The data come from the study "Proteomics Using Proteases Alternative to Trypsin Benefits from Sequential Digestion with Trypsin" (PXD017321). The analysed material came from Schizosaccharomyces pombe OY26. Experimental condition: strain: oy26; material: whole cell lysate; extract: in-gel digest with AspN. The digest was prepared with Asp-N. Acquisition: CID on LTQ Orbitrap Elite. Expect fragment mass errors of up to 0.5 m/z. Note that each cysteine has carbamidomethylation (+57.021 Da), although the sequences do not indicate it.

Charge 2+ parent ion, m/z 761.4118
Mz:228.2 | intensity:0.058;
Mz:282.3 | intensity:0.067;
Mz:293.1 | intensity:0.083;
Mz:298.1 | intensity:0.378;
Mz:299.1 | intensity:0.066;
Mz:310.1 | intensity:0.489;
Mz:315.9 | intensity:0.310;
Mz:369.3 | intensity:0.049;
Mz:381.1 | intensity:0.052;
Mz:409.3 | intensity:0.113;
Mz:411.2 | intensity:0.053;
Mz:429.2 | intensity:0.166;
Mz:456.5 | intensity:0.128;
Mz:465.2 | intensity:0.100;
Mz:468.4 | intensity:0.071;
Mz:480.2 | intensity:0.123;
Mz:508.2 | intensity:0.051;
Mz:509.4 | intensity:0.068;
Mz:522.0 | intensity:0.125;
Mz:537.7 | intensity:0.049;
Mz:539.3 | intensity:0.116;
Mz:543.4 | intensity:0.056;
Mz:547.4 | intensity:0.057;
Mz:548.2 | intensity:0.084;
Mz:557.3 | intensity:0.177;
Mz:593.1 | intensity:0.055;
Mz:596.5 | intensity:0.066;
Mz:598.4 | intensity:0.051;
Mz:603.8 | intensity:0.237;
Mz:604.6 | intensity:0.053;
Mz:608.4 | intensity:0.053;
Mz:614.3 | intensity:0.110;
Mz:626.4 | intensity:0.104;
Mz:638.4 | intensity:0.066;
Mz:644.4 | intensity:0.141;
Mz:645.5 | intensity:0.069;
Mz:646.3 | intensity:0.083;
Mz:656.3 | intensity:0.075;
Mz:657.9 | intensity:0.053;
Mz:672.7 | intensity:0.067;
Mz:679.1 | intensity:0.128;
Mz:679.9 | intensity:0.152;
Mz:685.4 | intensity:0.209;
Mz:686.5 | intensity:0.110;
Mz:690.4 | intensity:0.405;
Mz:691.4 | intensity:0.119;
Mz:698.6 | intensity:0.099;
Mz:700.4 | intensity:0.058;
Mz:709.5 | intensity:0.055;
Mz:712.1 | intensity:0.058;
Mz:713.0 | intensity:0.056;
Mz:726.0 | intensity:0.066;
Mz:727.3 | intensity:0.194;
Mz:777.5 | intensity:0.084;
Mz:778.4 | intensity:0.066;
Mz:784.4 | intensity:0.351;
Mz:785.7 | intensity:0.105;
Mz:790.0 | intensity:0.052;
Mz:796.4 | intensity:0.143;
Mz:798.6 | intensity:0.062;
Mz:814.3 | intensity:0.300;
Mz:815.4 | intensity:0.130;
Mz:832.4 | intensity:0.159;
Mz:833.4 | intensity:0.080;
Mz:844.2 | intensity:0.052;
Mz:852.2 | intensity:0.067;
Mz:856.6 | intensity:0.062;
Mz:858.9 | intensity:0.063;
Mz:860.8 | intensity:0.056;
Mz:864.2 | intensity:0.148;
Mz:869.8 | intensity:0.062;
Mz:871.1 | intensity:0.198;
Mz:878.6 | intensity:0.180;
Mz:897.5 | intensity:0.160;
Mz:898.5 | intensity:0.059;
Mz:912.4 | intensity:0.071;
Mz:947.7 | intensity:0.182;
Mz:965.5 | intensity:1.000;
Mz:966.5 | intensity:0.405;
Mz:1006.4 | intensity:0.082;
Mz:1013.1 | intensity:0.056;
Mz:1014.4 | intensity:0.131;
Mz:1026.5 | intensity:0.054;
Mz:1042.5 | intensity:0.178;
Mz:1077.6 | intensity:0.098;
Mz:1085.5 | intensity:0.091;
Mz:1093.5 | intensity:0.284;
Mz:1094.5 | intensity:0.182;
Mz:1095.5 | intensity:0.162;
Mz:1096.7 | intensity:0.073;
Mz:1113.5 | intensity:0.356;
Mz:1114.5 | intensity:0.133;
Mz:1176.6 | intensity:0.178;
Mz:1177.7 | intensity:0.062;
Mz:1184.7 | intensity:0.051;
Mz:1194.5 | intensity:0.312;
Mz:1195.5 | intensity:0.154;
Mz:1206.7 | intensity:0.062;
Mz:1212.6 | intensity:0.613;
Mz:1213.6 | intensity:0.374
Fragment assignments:
- y_2, 310.1
- y_3, 409.3
- y_4, 480.2
- y_6, 690.4
- y_7, 777.5
- y_8, 878.6
- y_9, 965.5
- y_10, 1093.5
- y_10²⁺, 547.4
- y_11, 1206.7
- y_11²⁺, 603.8
- b_3, 315.9
- b_4, 429.2
- b_5, 557.3
- b_6, 644.4
- b_8, 832.4
- b_9²⁺, 465.2
- b_10, 1042.5
- b_11, 1113.5
- b_12, 1212.6
- b_3-H2O, 298.1
- b_4-H2O, 411.2
- b_5-H2O, 539.3
- b_6-H2O, 626.4
- b_7-H2O, 727.3
- b_8-H2O, 814.3
- b_9-NH3, 912.4
- b_12-H2O, 1194.5
- b_6 isotope, 645.5
- y_6 isotope, 691.4
- b_8 isotope, 833.4
- y_9 isotope, 966.5
- y_10 isotope, 1094.5
- b_11 isotope, 1114.5
- b_12 isotope, 1213.6
Likeliest peptide: [Acetyl]-GSELKSTSPLAVKY
Estimated confidence: near certain
Modified residues: acetylation on the N-terminus
Formula: C68H112N16O23
Error: +0.3 ppm
Cleavages seen: 10 of 13
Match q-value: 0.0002
Organism: Schizosaccharomyces pombe
Precursor neutral mass: 1520.809 Da